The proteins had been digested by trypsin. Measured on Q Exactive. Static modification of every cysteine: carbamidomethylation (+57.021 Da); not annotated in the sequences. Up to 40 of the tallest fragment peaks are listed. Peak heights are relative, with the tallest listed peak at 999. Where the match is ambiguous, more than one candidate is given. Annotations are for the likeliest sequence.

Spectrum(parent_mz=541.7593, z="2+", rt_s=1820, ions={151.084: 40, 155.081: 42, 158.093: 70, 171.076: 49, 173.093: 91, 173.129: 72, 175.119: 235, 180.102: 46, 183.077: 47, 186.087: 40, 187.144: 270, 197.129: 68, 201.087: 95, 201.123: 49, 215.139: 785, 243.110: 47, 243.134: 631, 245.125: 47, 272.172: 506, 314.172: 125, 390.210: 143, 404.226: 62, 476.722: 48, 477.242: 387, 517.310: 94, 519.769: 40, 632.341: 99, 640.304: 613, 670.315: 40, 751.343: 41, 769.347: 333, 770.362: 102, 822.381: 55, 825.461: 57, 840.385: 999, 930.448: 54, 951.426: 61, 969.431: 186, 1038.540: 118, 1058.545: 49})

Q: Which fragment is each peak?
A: 175.119 y1 +R; 390.210 y4 +GAS; 477.242 y5 +S; 640.304 y6 +Y; 769.347 y7 +E; 840.385 y8 +A; 969.431 y9 +E; 243.134 b2 +LE; 314.172 b3 +A; 158.093 y1-NH3; 245.125 y2-NH3; 751.343 y7-H2O; 822.381 y8-H2O; 951.426 y9-H2O; 215.139 a2; 173.093 internal EA-CO; 183.077 internal EA-H2O; 201.087 internal EA

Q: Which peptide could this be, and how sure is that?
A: LEAEYSGASR, secure